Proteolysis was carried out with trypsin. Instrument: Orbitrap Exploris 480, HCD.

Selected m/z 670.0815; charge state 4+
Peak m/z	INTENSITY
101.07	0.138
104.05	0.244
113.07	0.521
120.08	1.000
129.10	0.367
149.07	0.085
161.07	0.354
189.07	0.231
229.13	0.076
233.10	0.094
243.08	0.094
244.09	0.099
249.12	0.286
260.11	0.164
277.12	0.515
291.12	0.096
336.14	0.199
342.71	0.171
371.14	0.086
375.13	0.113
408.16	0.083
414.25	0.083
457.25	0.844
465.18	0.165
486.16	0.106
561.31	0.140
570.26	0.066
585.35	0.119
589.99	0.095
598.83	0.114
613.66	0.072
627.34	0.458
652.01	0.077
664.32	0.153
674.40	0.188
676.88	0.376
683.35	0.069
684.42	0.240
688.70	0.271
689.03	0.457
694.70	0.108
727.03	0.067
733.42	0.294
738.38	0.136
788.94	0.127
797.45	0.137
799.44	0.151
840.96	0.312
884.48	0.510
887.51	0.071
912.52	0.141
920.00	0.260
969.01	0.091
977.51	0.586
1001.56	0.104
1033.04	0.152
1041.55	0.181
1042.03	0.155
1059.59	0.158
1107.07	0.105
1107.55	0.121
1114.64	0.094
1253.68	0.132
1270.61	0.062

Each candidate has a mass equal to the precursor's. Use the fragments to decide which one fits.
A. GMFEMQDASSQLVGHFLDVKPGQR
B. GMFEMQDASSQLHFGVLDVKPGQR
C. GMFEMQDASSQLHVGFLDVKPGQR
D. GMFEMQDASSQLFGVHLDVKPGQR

Best fit: A

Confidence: confident
Explained peaks:
ion	m/z
Q immonium	101.07
M immonium	104.05
F immonium	120.08
a2	161.07
b2	189.07
y4(2+)	229.13
internal-QD	244.09
internal-FE-28	249.12
internal-MQ	260.11
internal-FE	277.12
b3	336.14
y6(2+)	342.71
internal-MQD	375.13
internal-MFE	408.16
y4	457.25
b4	465.18
y5	585.35
y16(3+)	589.99
y10(2+)	598.83
y17(3+)	613.66
y11(2+)	627.34
y18(3+)	652.01
y12(2+)	676.88
y6	684.42
y19(3+)	694.70
y13(2+)	733.42
y20(3+)	738.38
y14-17(2+)	788.94
y14(2+)	797.45
y7	799.44
y15(2+)	840.96
y16(2+)	884.48
y8	912.52
y17(2+)	920.00
y18-17(2+)	969.01
y18(2+)	977.51
y19(2+)	1041.55
y9	1059.59
y11	1253.68